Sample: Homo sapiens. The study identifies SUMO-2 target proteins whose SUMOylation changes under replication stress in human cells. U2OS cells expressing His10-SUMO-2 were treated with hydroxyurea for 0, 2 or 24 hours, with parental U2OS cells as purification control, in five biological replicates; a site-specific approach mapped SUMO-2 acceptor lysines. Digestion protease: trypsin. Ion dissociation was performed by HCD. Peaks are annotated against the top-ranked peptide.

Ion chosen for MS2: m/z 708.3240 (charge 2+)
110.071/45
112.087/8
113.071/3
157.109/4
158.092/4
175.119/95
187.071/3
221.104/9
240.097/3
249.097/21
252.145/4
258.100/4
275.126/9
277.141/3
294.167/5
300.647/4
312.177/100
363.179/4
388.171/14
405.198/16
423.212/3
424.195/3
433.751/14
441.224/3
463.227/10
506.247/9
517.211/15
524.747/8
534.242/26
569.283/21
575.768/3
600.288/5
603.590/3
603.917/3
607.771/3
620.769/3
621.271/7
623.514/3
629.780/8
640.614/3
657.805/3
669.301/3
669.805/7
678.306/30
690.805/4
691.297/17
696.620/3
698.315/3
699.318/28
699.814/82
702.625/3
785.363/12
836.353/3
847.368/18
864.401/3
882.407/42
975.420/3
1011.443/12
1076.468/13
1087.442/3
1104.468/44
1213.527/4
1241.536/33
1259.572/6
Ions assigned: y1+ 175.119; y2+ 312.177; y3+ 441.224; y4+ 569.283; y5+ 698.315; y6+ 785.363; y7+ 882.407; y8+ 1011.443; b2+ 249.097; b3+ 405.198; b4+ 534.242; b7+ 847.368; b7++ 424.195; b8+ 975.420; b9+ 1104.468; b10+ 1241.536; b10++ 621.271; y1-H2O+ 157.109; y1-NH3+ 158.092; y2-H2O+ 294.167; y3-H2O+ 423.212; y7-H2O+ 864.401; y9-NH3++ 575.768; b3-NH3+ 388.171; b4-NH3+ 517.211; b9-NH3+ 1087.442; a2+ 221.104; a4+ 506.247; a9+ 1076.468; a10+ 1213.527; prec-H2O++ 699.318; prec-NH3++ 699.814; Imm-H 110.071; Imm-R-NH3 112.087
Best hit: (pyro)-QHREPSEQEHR [firm, 99%]
Modifications: cyclisation to pyroglutamate on the N-terminus; Chemical formula: C57H86N22O21; Backbone bonds with an ion: 9 of 10; Protein's organism: Homo sapiens; Observed mass: 1414.633 Da; Residues the ladder does not order: Q1-H2